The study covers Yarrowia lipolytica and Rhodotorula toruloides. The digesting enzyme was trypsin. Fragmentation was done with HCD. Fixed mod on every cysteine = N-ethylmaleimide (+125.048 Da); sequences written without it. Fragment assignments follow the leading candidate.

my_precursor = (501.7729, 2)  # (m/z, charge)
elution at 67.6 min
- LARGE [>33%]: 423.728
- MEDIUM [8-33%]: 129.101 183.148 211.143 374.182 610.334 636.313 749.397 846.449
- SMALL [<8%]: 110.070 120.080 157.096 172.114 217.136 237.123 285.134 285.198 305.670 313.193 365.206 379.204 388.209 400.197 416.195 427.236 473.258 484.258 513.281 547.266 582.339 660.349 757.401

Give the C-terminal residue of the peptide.
Alanine, A.

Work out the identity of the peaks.
237.123: y2, 374.182: y3, 636.313: y5, 749.397: y6, 846.449: y7, 423.728: y7^2+, 157.096: b2, 129.101: a2, 183.148: internal PL-28, 211.143: internal PL, 285.134: internal HF, 400.197: internal YVH, 513.281: internal LYVH, 547.266: internal YVHF, 610.334: internal PLYVH, 757.401: internal PLYVHF, 110.070: imm H, 120.080: imm F

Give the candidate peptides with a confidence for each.
GVPLYVHFA
Confidence: 0.99
Alternative assignments: none

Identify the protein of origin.
phosphopyruvate hydratase (AAT19DRAFT_9037, A0A2T0AIZ8, Rhodotorula toruloides), residues 154 to 162; number of other genes with the same peptide: 3.

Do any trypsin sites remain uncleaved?
None were missed.

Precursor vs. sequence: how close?
From the calculated m/z, 501.7740, an error of -2.2 ppm follows.

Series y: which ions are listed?
y2, y3, y5, y6 and y7.